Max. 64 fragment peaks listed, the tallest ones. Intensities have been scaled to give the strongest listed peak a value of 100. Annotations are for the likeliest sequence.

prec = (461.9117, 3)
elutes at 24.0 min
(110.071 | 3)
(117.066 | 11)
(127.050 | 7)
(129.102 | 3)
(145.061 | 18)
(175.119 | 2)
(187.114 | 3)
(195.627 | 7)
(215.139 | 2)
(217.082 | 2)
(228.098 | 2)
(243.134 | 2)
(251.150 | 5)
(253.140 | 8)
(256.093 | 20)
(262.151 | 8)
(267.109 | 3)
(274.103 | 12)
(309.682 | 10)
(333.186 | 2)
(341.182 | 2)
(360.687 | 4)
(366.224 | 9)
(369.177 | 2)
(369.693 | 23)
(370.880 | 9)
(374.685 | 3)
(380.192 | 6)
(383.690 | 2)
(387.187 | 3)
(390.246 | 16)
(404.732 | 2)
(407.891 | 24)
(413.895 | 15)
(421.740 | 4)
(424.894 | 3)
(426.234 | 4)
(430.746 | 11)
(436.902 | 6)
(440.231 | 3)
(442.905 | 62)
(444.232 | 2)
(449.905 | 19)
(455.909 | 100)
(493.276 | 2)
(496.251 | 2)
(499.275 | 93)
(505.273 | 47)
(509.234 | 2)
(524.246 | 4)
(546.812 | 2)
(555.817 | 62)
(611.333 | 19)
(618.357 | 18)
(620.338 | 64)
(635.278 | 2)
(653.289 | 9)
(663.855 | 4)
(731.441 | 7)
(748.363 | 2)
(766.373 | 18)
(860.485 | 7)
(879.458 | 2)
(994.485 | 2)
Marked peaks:
- y(1) +R, 175.12
- y(2) +S, 262.15
- y(3) +K, 390.25
- y(3) 2+, 195.63
- y(4) +D, 505.27
- y(4) 2+, 253.14
- y(5) +I, 618.36
- y(5) 2+, 309.68
- y(6) +I, 731.44
- y(6) 2+, 366.22
- y(7) +E, 860.49
- y(7) 2+, 430.75
- y(8) 2+ +H, 499.28
- y(9) 2+ +L, 555.82
- y(9) 3+, 370.88
- y(10) 2+ +E, 620.34
- y(10) 3+, 413.90
- y(11) 2+ +S, 663.86
- y(11) 3+, 442.91
- b(2) +GS, 145.06
- b(3) +E, 274.10
- b(4) +L, 387.19
- b(5) +H, 524.25
- b(6) +E, 653.29
- b(7) +I, 766.37
- b(7) 2+, 383.69
- b(8) +I, 879.46
- b(8) 2+, 440.23
- b(9) +D, 994.49
- y(3)-NH3 2+, 187.11
- y(7)-H2O 2+, 421.74
- y(9)-H2O 2+, 546.81
- y(10)-H2O 2+, 611.33
- b(2)-H2O, 127.05
- b(3)-H2O, 256.09
- b(4)-H2O, 369.18
- b(6)-H2O, 635.28
- b(7)-H2O, 748.36
- b(7)-H2O 2+, 374.69
- a(2), 117.07
- a(5), 496.25
- p-H2O 3+, 455.91
- int EL-CO, 215.14
- int SE, 217.08
- int EL, 243.13
- int LH, 251.15
- int HE, 267.11
- int ELH, 380.19
- int LHEI, 493.28
- int ELHE, 509.23
- Imm-H, 110.07
Possible peptides: {"GSELHEIIDKSR": "99%"}
PTMs: none
Chemical formula: C58H98N18O21
Error: -1.5 ppm
Bonds covered: 11 of 11
Neutral mass: 1382.713 Da

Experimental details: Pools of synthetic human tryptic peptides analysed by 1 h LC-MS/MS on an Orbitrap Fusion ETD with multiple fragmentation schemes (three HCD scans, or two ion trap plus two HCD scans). Conditions of this sample: run type: standard. Fragmentation type: HCD. Source: synthetic peptides.